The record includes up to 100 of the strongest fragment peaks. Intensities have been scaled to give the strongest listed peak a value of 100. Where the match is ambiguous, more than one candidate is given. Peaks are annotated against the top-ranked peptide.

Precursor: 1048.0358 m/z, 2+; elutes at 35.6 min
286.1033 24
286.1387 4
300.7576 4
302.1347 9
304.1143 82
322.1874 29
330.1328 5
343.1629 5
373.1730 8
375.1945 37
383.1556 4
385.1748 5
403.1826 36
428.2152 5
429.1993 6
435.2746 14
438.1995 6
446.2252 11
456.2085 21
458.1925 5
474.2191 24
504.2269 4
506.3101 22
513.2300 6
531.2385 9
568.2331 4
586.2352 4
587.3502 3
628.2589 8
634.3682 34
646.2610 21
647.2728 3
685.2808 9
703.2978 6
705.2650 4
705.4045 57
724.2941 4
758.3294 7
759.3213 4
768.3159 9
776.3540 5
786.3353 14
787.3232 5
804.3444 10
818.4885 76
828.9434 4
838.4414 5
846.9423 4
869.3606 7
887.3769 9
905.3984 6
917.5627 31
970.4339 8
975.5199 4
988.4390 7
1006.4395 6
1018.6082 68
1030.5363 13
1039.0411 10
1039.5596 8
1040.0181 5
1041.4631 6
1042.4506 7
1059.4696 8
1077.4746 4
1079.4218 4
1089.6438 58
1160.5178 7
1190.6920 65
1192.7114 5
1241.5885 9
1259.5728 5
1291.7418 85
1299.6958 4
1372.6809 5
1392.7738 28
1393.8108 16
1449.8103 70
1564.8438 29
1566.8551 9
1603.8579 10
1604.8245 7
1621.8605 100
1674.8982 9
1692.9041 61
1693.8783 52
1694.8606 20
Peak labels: 286.1033: b3-H2O; 286.1387: internal DVA; 302.1347: internal SDV; 304.1143: b3; 322.1874: y2; 343.1629: internal DVAG; 373.1730: internal SDVA; 385.1748: b4-H2O; 403.1826: b4; 435.2746: y3; 446.2252: a5; 456.2085: b5-H2O; 474.2191: b5; 506.3101: y4; 513.2300: b6-H2O; 531.2385: b6; 628.2589: b7-H2O; 634.3682: y5; 646.2610: b7; 685.2808: b8-H2O; 703.2978: b8; 705.4045: y6; 786.3353: b9-H2O; 804.3444: b9; 818.4885: y7; 838.4414: y17-NH3++; 846.9423: y17++; 887.3769: b10-H2O; 905.3984: b10; 917.5627: y8; 988.4390: b11-H2O; 1006.4395: b11; 1018.6082: y9; 1039.0411: p-H2O++; 1059.4696: b12-H2O; 1077.4746: b12; 1089.6438: y10; 1160.5178: b13-H2O; 1190.6920: y11; 1259.5728: b14-H2O; 1291.7418: y12; 1372.6809: b15-H2O; 1392.7738: y13; 1449.8103: y14; 1564.8438: y15; 1603.8579: y16-H2O; 1604.8245: y16-NH3; 1621.8605: y16; 1674.8982: y17-H2O; 1692.9041: y17
Candidates:
1) TSDVAGDGTTTATVLAQAIFR: near certain
Modifications: none; Elemental formula: C89H147N25O33; Calculated monoisotopic mass: 2094.0593 Da; Matched intensity: 80%; Bonds covered: 17 of 20; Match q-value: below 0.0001; Protein's organism: Myxococcus xanthus; Neutral mass: 2094.057 Da; Order not fixed by the main ion series: T1-D3, F20-R21

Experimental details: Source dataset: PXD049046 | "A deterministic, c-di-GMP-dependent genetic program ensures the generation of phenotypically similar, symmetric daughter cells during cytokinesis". The origin of the sample is Myxococcus xanthus. Sample conditions: material: cells; treatment: biotin 100 µM and cephalexin 35 µg/ml; time: 4 h; medium: 1% CTT liquid medium; extract: streptavidin enrichment of biotinylated proteins, on-bead tryptic digest. Cleavage enzyme: trypsin. Acquisition details: instrument Orbitrap Exploris 480, fragmentation HCD.